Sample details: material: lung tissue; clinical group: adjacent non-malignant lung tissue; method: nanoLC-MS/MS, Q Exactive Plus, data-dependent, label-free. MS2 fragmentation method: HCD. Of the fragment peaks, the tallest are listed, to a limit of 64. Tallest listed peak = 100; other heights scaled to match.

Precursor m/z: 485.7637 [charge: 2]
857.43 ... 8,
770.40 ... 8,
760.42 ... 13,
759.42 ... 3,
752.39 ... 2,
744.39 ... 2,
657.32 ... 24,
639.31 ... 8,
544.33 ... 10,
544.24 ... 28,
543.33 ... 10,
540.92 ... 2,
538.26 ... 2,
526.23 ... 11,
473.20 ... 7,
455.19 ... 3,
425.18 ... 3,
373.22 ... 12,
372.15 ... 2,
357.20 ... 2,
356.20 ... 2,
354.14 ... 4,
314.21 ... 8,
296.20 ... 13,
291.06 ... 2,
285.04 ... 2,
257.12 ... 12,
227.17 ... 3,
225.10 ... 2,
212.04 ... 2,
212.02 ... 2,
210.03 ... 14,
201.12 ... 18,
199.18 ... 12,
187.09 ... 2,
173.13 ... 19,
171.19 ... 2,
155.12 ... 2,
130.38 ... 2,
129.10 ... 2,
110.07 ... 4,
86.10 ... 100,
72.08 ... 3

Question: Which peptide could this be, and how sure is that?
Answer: LSIIATDHT
Reliability: confident
Close rivals: n/a

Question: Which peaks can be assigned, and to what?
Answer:
86.10  L/I immonium
110.07  H immonium
173.13  a(2)
199.18  II-CO internal
201.12  b(2)
227.17  II internal
257.12  y(2)
296.20  b(3)-H2O
314.21  b(3)
354.14  y(3)-H2O
372.15  y(3)
425.18  ATDH internal
455.19  y(4)-H2O
473.20  y(4)
526.23  y(5)-H2O
544.24  y(5)
639.31  y(6)-H2O
657.32  y(6)
752.39  y(7)-H2O
770.40  y(7)
857.43  y(8)

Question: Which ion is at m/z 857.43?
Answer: m/z 857.43 is labelled y(8), which refers to the last 8 residues (SIIATDHT), charge 1+.

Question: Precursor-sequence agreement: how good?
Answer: The expected m/z is 485.7638, making the error -0.3 ppm.

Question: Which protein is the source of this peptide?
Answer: Collagen alpha-1(VI) chain (COL6A1, P12109), residues 200 to 208.